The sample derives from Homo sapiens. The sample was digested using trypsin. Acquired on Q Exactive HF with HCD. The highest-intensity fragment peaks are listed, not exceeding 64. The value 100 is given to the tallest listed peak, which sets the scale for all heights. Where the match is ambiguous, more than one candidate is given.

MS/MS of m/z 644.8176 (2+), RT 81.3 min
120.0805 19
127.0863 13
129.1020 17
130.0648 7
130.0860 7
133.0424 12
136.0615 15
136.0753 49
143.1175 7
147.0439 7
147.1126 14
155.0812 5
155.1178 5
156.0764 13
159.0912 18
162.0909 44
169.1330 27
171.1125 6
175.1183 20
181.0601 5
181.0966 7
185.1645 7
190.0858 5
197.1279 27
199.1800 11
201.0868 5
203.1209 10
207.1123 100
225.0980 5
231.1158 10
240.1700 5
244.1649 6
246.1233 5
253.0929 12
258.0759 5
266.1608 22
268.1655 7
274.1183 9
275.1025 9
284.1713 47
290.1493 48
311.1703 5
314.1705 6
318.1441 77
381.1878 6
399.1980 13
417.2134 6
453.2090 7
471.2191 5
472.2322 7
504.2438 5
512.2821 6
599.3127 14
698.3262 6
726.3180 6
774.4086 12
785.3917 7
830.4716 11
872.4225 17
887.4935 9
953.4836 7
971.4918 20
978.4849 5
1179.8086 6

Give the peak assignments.
y1 +K 147.1126
y2 +H 284.1713
y3 +D 399.1980
y4 +L 512.2821
y5 +S 599.3127
y6 +W 785.3917
y7 +S 872.4225
y8 +V 971.4918
b1 +(+26)-Y 190.0858
b2 +Q 318.1441
b3 +V 417.2134
b4 +S 504.2438
y1-H2O 129.1020
y1-NH3 130.0860
y2-H2O 266.1608
y3-H2O 381.1878
y8-H2O 953.4836
a1 162.0909
a2 290.1493
internal DH-CO 225.0980
internal SW-CO 246.1233
internal DH 253.0929
internal SW 274.1183
internal SLDH 453.2090
immonium Y 136.0753
immonium W 159.0912

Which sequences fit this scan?
(+26)-YQVSWSLDHK (90%)

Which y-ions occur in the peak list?
y1, y2, y3, y4, y5, y6, y7 and y8.

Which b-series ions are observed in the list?
b1, b2, b3 and b4.